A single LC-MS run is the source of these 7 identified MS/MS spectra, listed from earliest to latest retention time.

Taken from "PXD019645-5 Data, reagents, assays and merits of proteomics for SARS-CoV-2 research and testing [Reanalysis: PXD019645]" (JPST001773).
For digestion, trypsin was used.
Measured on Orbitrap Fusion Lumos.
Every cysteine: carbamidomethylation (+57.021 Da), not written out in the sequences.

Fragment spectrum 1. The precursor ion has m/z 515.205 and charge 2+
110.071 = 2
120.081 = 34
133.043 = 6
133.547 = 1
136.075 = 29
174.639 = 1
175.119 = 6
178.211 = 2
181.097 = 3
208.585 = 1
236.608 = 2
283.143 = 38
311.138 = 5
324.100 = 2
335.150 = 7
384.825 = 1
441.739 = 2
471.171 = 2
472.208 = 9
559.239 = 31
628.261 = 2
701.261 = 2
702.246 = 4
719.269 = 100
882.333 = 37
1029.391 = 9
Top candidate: FYCSHCR - near certain, 99%
Chemical formula: C43H60N14O12S2 | Backbone bonds with an ion: 6 of 6 | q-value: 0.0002
Annotation: 175.119 -> y(1); 335.150 -> y(2); 472.208 -> y(3); 559.239 -> y(4); 719.269 -> y(5); 882.333 -> y(6); 311.138 -> b(2); 471.171 -> b(3); 701.261 -> y(5)-H2O; 702.246 -> y(5)-NH3; 283.143 -> a(2); 324.100 -> internal-YC; 110.071 -> Imm-H; 120.081 -> Imm-F; 133.043 -> Imm-C(cam); 136.075 -> Imm-Y

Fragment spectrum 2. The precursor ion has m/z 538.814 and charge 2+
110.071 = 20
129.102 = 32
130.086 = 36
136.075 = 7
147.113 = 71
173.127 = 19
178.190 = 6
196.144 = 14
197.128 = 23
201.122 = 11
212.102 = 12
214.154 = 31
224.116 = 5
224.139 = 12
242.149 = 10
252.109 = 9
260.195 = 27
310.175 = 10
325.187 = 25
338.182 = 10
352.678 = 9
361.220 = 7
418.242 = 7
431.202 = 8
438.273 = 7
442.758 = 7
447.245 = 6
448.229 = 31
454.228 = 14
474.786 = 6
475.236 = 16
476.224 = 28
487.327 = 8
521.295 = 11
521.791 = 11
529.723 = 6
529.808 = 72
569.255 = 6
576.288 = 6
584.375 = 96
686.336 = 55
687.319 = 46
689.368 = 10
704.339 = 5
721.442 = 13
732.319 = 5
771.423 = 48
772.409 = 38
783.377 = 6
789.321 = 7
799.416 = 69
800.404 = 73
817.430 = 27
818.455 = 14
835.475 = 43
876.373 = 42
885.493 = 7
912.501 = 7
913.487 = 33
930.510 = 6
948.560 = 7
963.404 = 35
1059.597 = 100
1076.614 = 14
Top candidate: QLNHPNIIK - near certain, 99%
Chemical formula: C48H81N15O13 | Backbone bonds with an ion: 8 of 8 | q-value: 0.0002
Annotation: 147.113 -> y(1); 260.195 -> y(2); 487.327 -> y(4); 584.375 -> y(5); 721.442 -> y(6); 361.220 -> y(6)++; 835.475 -> y(7); 418.242 -> y(7)++; 948.560 -> y(8); 474.786 -> y(8)++; 242.149 -> b(2); 704.339 -> b(6); 352.678 -> b(6)++; 817.430 -> b(7); 930.510 -> b(8); 129.102 -> y(1)-H2O; 130.086 -> y(1)-NH3; 818.455 -> y(7)-NH3; 224.139 -> b(2)-H2O; 338.182 -> b(3)-H2O; 475.236 -> b(4)-H2O; 476.224 -> b(4)-NH3; 686.336 -> b(6)-H2O; 687.319 -> b(6)-NH3; 799.416 -> b(7)-H2O; 800.404 -> b(7)-NH3; 912.501 -> b(8)-H2O; 913.487 -> b(8)-NH3; 214.154 -> a(2); 529.808 -> p-H2O++; 1076.614 -> p; 212.102 -> internal-PN; 224.116 -> internal-NH-CO; 252.109 -> internal-NH; 325.187 -> internal-PNI; 438.273 -> internal-PNII; 110.071 -> Imm-H

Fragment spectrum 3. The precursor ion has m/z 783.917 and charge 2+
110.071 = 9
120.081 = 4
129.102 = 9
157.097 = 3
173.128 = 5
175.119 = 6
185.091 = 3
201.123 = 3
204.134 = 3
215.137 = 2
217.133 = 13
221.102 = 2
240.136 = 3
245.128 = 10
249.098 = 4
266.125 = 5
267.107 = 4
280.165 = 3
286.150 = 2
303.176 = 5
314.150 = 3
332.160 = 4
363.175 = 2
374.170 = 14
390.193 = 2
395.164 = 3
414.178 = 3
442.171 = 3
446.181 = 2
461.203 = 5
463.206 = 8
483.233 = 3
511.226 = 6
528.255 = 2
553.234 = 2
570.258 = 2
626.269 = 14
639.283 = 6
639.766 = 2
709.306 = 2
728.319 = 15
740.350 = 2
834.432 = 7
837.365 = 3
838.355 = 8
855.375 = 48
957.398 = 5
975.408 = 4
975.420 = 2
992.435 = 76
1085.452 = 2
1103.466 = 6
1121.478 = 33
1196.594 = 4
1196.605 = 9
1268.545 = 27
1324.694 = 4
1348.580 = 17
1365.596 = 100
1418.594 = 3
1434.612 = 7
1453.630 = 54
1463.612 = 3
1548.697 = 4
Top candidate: IEKPGAHPISFADGK - very likely, 90%
Chemical formula: C71H111N19O21 | Backbone bonds with an ion: 5 of 14 | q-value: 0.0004
Annotation: 204.134 -> y(2); 390.193 -> y(4); 834.432 -> y(8); 1196.605 -> y(12); 1324.694 -> y(13); 129.102 -> y(1)-H2O; 215.137 -> a(2); 110.071 -> Imm-H; 120.081 -> Imm-F
Probable co-eluting peptide: ISPFEHQTYCQR/2 at m/z 783.36, with 175.119 -> y(1); 201.123 -> b(2); 303.176 -> y(2); 463.206 -> y(3); 626.269 -> y(4); 855.375 -> y(6); 992.435 -> y(7); 1121.478 -> y(8); 1268.545 -> y(9); 1365.596 -> y(10)

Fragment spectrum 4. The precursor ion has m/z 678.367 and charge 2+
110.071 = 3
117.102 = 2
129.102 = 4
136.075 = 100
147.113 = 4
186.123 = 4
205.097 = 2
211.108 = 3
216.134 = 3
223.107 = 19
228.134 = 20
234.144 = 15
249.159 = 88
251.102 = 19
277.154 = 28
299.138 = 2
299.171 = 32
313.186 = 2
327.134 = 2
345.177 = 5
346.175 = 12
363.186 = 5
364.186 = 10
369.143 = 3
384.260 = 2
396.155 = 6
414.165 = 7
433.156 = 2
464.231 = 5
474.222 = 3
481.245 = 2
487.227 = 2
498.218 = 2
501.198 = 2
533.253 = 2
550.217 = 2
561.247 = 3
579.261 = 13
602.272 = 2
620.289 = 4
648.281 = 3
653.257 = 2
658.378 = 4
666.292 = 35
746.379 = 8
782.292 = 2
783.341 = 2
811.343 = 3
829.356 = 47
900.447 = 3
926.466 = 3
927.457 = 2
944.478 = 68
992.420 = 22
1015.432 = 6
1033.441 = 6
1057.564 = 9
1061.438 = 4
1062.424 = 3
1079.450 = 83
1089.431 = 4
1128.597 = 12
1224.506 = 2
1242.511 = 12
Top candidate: VQALPTPTTNGTR - very likely, 90%
Chemical formula: C57H98N18O20 | Backbone bonds with an ion: 4 of 12 | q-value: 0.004
Annotation: 746.379 -> y(7); 944.478 -> y(9); 1057.564 -> y(10); 1128.597 -> y(11); 228.134 -> b(2); 299.171 -> b(3); 926.466 -> y(9)-H2O; 927.457 -> y(9)-NH3; 464.231 -> y(9)-NH3++; 211.108 -> b(2)-NH3; 313.186 -> internal-QAL

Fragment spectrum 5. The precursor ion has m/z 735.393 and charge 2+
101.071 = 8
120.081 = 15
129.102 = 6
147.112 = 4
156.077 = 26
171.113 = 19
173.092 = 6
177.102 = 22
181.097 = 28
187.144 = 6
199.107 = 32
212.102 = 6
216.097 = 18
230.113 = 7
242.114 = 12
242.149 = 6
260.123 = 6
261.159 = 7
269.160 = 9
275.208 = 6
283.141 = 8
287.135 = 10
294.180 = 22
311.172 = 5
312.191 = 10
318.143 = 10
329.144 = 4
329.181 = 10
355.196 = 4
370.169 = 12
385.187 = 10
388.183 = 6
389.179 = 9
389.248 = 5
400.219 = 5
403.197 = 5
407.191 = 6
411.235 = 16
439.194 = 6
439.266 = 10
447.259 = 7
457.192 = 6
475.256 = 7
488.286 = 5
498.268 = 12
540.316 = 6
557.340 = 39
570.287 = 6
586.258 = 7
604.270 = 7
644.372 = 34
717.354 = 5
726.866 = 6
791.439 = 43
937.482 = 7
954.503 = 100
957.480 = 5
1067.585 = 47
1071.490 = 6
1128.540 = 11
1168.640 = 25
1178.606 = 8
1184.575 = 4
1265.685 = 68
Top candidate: GFPTIYFSPANKK - near certain, 99%
Chemical formula: C71H104N16O18 | Backbone bonds with an ion: 10 of 12 | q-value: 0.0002
Annotation: 147.112 -> y(1); 275.208 -> y(2); 389.248 -> y(3); 557.340 -> y(5); 644.372 -> y(6); 791.439 -> y(7); 954.503 -> y(8); 1067.585 -> y(9); 1168.640 -> y(10); 1265.685 -> y(11); 403.197 -> b(4); 129.102 -> y(1)-H2O; 540.316 -> y(5)-NH3; 937.482 -> y(8)-NH3; 385.187 -> b(4)-H2O; 498.268 -> b(5)-H2O; 177.102 -> a(2); 171.113 -> internal-PT-CO; 181.097 -> internal-PT-H2O; 199.107 -> internal-PT; 283.141 -> internal-PAN; 294.180 -> internal-PTI-H2O; 312.191 -> internal-PTI; 370.169 -> internal-SPAN; 411.235 -> internal-PANK; 475.256 -> internal-PTIY; 120.081 -> Imm-F

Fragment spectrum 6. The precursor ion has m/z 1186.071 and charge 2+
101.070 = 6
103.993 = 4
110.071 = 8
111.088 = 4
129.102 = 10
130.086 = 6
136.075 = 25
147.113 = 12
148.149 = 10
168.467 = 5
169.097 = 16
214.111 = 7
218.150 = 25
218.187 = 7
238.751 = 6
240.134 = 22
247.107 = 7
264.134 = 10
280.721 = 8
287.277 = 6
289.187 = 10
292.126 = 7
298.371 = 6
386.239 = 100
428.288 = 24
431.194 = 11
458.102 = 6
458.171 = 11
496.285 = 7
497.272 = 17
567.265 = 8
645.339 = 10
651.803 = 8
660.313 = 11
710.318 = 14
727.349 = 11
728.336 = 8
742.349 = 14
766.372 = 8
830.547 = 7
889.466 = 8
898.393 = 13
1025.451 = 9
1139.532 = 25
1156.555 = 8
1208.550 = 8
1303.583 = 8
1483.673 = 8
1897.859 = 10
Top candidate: QYVGAAHGMAGIYYMLMQPAAK - very likely, 90%
Chemical formula: C107H163N27O28S3 | Backbone bonds with an ion: 10 of 21 | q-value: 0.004
Annotation: 147.113 -> y(1); 218.150 -> y(2); 289.187 -> y(3); 386.239 -> y(4); 645.339 -> y(6); 889.466 -> y(8); 292.126 -> b(2); 727.349 -> b(7); 1156.555 -> b(12); 660.313 -> b(13)++; 129.102 -> y(1)-H2O; 130.086 -> y(1)-NH3; 497.272 -> y(5)-NH3; 431.194 -> b(4)-NH3; 710.318 -> b(7)-NH3; 898.393 -> b(9)-NH3; 1139.532 -> b(12)-NH3; 651.803 -> b(13)-NH3++; 101.070 -> a(1); 264.134 -> a(2); 169.097 -> internal-PA; 240.134 -> internal-PAA; 458.171 -> internal-YYM; 110.071 -> Imm-H; 136.075 -> Imm-Y

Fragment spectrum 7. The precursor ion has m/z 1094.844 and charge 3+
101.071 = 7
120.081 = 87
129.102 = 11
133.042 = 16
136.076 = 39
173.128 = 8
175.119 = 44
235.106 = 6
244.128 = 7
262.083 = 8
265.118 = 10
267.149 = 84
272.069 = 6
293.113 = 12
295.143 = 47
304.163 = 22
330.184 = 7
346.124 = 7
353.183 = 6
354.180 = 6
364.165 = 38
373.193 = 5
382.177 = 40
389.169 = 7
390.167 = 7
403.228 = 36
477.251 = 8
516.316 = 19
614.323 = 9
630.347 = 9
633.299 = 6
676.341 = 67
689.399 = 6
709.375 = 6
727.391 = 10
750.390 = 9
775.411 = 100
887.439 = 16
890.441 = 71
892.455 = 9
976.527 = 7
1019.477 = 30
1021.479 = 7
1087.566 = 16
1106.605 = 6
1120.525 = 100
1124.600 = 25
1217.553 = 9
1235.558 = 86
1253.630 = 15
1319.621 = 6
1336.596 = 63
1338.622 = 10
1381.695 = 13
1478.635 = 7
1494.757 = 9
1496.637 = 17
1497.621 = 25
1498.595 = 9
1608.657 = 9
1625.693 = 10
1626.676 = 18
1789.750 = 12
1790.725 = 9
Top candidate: FFSLSSVDKLEQIYECTDTEDVCIVER - near certain, 99%
Chemical formula: C142H220N34O51S2 | Backbone bonds with an ion: 19 of 26 | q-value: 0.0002
Annotation: 175.119 -> y(1); 304.163 -> y(2); 403.228 -> y(3); 516.316 -> y(4); 676.341 -> y(5); 775.411 -> y(6); 890.441 -> y(7); 1019.477 -> y(8); 1120.525 -> y(9); 1235.558 -> y(10); 1336.596 -> y(11); 1496.637 -> y(12); 1625.693 -> y(13); 295.143 -> b(2); 382.177 -> b(3); 1124.600 -> b(10); 1253.630 -> b(11); 1381.695 -> b(12); 1494.757 -> b(13); 1217.553 -> y(10)-H2O; 1478.635 -> y(12)-H2O; 1608.657 -> y(13)-NH3; 364.165 -> b(3)-H2O; 477.251 -> b(4)-H2O; 750.390 -> b(7)-H2O; 1106.605 -> b(10)-H2O; 267.149 -> a(2); 354.180 -> a(3); 235.106 -> internal-FS; 244.128 -> internal-DK; 262.083 -> internal-CT; 265.118 -> internal-YE-CO; 293.113 -> internal-YE; 346.124 -> internal-DTE; 389.169 -> internal-SSVD; 101.071 -> Imm-Q; 120.081 -> Imm-F; 133.042 -> Imm-C(cam); 136.076 -> Imm-Y